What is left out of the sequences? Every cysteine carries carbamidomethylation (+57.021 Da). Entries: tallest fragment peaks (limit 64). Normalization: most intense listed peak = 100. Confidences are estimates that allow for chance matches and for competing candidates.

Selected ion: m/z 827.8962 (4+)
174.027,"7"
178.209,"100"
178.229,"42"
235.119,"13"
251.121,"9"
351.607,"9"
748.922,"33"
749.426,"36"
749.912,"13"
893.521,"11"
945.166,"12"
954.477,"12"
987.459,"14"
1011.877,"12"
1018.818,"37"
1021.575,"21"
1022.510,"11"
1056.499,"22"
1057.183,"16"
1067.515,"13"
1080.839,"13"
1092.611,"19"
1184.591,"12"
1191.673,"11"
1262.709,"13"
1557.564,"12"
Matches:
1. AALDCSTSHLDEFYSDPHAVAGALK(+114.04)SYLR (tentative)
Measured neutral mass: 3307.556 Da
Fragment annotation:
174.027,"7" <none>
178.209,"100" <none>
178.229,"42" <none>
235.119,"13" <none>
251.121,"9" <none>
351.607,"9" <none>
748.922,"33" <y13(2+)>
749.426,"36" <y13(2+)+i>
749.912,"13" <none>
893.521,"11" <y6>
945.166,"12" <none>
954.477,"12" <none>
987.459,"14" <none>
1011.877,"12" <none>
1018.818,"37" <none>
1021.575,"21" <y8>
1022.510,"11" <none>
1056.499,"22" <none>
1057.183,"16" <none>
1067.515,"13" <none>
1080.839,"13" <none>
1092.611,"19" <y9>
1184.591,"12" <none>
1191.673,"11" <y10>
1262.709,"13" <y11>
1557.564,"12" <none>

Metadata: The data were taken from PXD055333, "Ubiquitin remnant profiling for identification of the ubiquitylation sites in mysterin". Species of origin: Homo sapiens. Conditions of this sample: strain: HEK293T; material: cells; genotype: mysterin RING finger and RZ finger mutant (H4014N/H4509A) overexpression; extract: K-ε-GG ubiquitin remnant peptide enrichment. Digest: trypsin. Data were collected with HCD fragmentation on Orbitrap Fusion Lumos.